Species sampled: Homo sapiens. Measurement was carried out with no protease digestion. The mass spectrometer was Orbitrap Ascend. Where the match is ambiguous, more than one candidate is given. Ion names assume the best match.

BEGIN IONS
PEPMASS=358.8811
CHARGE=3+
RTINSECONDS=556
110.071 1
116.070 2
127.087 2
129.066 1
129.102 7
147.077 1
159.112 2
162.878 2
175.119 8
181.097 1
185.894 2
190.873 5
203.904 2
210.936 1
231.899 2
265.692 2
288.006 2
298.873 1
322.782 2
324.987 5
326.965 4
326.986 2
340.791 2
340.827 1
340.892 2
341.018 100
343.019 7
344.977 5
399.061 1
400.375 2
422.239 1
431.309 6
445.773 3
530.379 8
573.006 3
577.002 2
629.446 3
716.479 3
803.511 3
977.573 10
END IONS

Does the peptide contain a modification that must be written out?
No, nothing to report.

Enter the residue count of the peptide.
Length: 10 residues.

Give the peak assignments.
175.119 → y1+
265.692 → y4++
431.309 → y3+
445.773 → y8++
530.379 → y4+
629.446 → y5+
716.479 → y6+
803.511 → y7+
977.573 → y9+

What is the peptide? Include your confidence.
{"PSSSSVVKKR": "99%"}